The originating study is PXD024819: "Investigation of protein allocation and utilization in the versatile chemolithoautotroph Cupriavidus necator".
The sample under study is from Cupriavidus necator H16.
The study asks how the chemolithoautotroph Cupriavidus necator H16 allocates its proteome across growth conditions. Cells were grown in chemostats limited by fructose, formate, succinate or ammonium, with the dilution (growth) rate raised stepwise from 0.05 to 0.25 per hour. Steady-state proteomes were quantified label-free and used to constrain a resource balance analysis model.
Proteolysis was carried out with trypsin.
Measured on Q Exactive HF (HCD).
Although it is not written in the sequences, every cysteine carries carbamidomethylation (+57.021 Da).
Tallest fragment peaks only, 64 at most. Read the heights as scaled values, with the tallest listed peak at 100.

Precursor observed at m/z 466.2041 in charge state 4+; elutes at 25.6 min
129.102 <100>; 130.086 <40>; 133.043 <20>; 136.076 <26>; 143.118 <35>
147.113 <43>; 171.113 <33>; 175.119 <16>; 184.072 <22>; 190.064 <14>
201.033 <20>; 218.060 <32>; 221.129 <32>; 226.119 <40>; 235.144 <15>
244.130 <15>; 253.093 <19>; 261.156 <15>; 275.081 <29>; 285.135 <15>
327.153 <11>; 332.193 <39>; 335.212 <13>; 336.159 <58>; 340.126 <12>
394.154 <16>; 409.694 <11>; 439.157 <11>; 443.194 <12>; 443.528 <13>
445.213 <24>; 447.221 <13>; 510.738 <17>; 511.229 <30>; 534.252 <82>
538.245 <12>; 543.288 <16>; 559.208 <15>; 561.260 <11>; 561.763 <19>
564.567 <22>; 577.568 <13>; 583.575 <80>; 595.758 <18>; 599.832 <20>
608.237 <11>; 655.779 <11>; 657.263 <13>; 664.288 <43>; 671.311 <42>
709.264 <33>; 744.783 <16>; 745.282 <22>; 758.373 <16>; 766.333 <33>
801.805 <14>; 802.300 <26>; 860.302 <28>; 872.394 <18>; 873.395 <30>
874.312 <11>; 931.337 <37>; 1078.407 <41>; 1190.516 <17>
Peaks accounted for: 147.113 is y(1) +K, 261.156 is y(2) +N, 332.193 is y(3) +A, 447.221 is y(4) +D, 534.252 is y(5) +S, 671.311 is y(6) +H, 336.159 is y(6)++, 409.694 is y(7)++ +F, 445.213 is y(8)++ +A, 538.245 is y(10)++ +AD, 1190.516 is y(11) +D, 595.758 is y(11)++, 664.288 is y(12)++ +H, 443.194 is y(12)+++, 766.333 is y(14)++ +GF, 511.229 is y(14)+++, 564.567 is y(15)+++ +C, 583.575 is y(16)+++ +G, 171.113 is b(2) +LG, 129.102 is y(1)-H2O, 130.086 is y(1)-NH3, 244.130 is y(2)-NH3, 327.153 is y(6)-H2O++, 872.394 is y(8)-NH3, 655.779 is b(12)-H2O++, 143.118 is a(2), 190.064 is GC-CO internal, 218.060 is GC internal, 253.093 is HD internal, 275.081 is GCG internal, 285.135 is FH internal, 340.126 is HSD internal, 439.157 is HDAD internal, 133.043 is immonium C(cam), 443.528 is y(12)+++ 13C
Peptide matches:
1. LGCGFHDADAFHSDANK: 99%
Modifications: only the fixed ones | Error: +1.3 ppm | Share of listed intensity explained: 63% | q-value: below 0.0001 | Protein match: Gluconokinase (gntK, Q0KCF1) | Residues: 37-53 | Taxon: Cupriavidus necator